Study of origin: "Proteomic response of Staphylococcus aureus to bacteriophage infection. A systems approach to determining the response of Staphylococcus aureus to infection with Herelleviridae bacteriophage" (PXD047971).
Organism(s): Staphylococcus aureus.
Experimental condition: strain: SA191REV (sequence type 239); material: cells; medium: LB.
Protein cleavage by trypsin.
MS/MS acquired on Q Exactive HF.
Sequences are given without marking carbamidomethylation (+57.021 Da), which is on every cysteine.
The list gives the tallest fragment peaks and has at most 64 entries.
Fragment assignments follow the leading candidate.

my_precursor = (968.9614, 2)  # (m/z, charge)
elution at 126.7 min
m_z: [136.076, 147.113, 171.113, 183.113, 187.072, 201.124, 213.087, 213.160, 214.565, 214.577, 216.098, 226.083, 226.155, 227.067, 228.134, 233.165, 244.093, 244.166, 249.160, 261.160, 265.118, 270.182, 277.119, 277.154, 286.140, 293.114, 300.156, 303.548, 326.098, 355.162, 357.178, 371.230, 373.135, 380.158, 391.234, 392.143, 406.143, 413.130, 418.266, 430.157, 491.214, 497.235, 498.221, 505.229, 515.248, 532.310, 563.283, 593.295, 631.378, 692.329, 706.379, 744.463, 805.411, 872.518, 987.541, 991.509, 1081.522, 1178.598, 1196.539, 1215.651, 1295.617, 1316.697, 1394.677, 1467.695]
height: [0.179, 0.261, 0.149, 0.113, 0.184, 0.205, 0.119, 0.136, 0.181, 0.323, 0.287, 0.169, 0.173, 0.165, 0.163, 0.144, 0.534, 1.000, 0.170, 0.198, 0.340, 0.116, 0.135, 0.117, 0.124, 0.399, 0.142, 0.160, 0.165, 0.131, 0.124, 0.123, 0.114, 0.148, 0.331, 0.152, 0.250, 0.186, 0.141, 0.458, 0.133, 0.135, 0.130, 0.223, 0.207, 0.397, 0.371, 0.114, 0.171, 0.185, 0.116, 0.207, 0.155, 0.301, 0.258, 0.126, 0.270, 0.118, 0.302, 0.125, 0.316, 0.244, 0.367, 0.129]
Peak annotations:
  147.113 y1
  244.166 y2
  391.234 y3
  563.283 y5
  692.329 y6
  805.411 y7
  1081.522 y9
  1196.539 y10
  1295.617 y11
  1394.677 y12
  244.093 b2
  373.135 b3
  430.157 b4
  226.155 y2-H2O
  226.083 b2-H2O
  227.067 b2-NH3
  413.130 b4-NH3
  216.098 a2
  270.182 GLV internal
  300.156 EGL internal
  392.143 DFE internal
  491.214 VDFE internal
  505.229 DFEI internal
Top candidate: NEEGLVVDFEIEGDFPK
Conf.: firm, 99%
Modified residues: none; Formula: C87H129N19O31; Precursor error: -1.0 ppm; Explained intensity: 46%; Bond coverage: 13 of 16